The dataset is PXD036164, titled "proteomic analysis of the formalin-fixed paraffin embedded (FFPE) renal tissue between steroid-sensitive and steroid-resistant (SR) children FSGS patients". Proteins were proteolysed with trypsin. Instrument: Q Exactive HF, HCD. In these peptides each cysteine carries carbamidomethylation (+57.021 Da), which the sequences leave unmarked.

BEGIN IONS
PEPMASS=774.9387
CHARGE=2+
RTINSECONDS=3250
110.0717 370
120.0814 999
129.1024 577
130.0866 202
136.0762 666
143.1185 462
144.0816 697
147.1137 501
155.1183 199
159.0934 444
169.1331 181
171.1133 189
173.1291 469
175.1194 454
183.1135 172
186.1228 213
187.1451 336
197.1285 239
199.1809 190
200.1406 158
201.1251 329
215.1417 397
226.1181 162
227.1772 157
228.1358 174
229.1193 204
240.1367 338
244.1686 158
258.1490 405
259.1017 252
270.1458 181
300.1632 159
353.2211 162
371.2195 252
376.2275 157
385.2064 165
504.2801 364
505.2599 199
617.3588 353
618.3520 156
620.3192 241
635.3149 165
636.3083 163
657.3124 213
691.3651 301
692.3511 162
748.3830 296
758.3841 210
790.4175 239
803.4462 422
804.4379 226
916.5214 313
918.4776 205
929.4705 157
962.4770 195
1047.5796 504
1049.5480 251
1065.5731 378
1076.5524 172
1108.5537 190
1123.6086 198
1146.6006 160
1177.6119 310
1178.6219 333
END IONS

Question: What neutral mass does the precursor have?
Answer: 1547.863 Da [(m/z − 1.00728) × 2].

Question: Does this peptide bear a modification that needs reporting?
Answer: No, none.

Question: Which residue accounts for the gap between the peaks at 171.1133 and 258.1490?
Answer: That is a gap of 87.0357, so it matches serine (S) (residue mass 87.0320).

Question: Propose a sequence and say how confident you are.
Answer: IGSIIFQVASGDITK - 90%

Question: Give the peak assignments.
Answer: 120.0814 immonium F, 129.1024 y1-H2O, 130.0866 y1-NH3, 143.1185 a2, 147.1137 y1, 171.1133 b2, 240.1367 b3-H2O, 258.1490 b3, 353.2211 b4-H2O, 620.3192 y6, 691.3651 y7, 790.4175 y8, 918.4776 y9, 1065.5731 y10, 1178.6219 y11

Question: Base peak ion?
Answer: m/z 120.0814 represents immonium F, namely the immonium ion of phenylalanine.

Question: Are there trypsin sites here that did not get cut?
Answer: Count: 0.